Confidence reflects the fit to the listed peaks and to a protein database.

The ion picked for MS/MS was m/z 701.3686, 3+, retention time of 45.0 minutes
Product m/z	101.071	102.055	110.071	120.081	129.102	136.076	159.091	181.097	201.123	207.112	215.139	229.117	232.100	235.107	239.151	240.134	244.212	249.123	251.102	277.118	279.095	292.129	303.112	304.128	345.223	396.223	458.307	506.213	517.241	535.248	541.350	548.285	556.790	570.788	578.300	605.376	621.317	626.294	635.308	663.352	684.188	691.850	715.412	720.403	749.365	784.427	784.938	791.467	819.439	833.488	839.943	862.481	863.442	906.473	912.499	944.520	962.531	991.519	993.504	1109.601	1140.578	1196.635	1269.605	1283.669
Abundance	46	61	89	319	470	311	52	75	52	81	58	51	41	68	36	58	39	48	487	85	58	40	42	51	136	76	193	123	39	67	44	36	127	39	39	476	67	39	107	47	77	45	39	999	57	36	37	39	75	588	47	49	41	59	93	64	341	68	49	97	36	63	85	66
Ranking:
1) DYKQKGVSSFEIDFIRAV (confidence 0.99)
Modifications: none
Elemental formula: C96H148N24O29
Calculated mass: 2101.0844 Da
Precursor mass error: -0.2 ppm
Intensity explained: 75%
Bonds covered: 12 of 17
From protein: Uncharacterized protein C9E9.15-like (LOC103524034, A0A1S3DTK5)
Protein positions: 202-219
Species: Diaphorina citri
Neutral mass: 2101.084 Da
Annotated peaks: 345.223 -> y3; 458.307 -> y4; 605.376 -> y5; 720.403 -> y6; 833.488 -> y7; 962.531 -> y8; 1109.601 -> y9; 1196.635 -> y10; 1283.669 -> y11; 784.427 -> y14²⁺; 912.499 -> y16²⁺; 279.095 -> b2; 535.248 -> b4; 663.352 -> b5; 819.439 -> b7; 906.473 -> b8; 993.504 -> b9; 1140.578 -> b10; 570.788 -> b10²⁺; 1269.605 -> b11; 635.308 -> b11²⁺; 691.850 -> b12²⁺; 749.365 -> b13²⁺; 944.520 -> y8-H2O; 839.943 -> y15-NH3²⁺; 517.241 -> b4-H2O; 626.294 -> b11-H2O²⁺; 251.102 -> a2; 201.123 -> internal ID-CO; 207.112 -> internal SF-CO; 229.117 -> internal ID; 235.107 -> internal SF; 249.123 -> internal FE-CO; 277.118 -> internal FE; 101.071 -> Q immonium; 102.055 -> E immonium; 120.081 -> F immonium; 136.076 -> Y immonium

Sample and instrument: Sample species: Diaphorina citri. The spectra come from peptides that were not subjected to protease digestion. Measured on Orbitrap Fusion Lumos.